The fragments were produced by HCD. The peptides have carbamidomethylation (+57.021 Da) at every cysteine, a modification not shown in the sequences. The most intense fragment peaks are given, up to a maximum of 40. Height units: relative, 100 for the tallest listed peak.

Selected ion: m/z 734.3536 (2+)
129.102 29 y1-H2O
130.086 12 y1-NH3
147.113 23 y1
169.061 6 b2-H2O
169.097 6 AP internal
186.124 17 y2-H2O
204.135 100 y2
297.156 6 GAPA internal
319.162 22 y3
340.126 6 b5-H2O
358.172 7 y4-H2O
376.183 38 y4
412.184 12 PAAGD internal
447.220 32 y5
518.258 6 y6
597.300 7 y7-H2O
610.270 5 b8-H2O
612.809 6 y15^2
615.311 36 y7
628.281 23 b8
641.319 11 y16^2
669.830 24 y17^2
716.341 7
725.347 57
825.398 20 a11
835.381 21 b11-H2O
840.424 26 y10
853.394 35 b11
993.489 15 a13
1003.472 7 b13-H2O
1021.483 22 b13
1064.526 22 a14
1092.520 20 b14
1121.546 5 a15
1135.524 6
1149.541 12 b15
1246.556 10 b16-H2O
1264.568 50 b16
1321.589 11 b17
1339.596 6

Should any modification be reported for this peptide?
None to report.

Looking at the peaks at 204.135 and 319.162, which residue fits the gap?
Observed difference: 115.027. Matching residue: aspartate (D). Residue mass: 115.027.

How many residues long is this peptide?
Number of residues: 18.

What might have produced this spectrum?
1. EGGGGGGRPGAPAAGDGK	secure, 99%

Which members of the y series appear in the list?
y1, y2, y3, y4, y5, y6, y7, y10, y15, y16 and y17.